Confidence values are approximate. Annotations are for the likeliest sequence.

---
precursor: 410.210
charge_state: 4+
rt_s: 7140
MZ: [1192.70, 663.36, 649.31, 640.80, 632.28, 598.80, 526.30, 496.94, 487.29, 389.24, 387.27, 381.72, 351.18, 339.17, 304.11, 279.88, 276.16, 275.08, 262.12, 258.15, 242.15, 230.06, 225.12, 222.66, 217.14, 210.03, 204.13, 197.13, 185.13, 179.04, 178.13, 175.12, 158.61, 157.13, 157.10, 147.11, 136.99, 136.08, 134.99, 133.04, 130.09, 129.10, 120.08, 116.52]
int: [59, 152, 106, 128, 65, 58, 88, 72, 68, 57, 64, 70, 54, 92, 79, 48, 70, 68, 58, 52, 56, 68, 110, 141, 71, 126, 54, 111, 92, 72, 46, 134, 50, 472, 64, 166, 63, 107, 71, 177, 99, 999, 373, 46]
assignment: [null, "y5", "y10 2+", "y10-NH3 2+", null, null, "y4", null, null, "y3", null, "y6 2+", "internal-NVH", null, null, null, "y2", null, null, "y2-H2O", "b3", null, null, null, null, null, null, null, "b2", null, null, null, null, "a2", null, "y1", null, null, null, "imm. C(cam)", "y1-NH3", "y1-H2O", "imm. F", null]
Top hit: AIGVC[Carbamidomethyl]NFNVHHLEK
How sure: tentative, 50%
Also possible: AIGVC[Carbamidomethyl]NFNVHHIEK - tentative, 50%
Observed mass: 1636.811 Da

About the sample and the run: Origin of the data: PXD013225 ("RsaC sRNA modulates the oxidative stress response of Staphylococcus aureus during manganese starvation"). The sample is from Staphylococcus aureus. The sample: material: cytoplasmic proteins; method: label-free nanoLC-MS/MS. The digest was prepared with trypsin.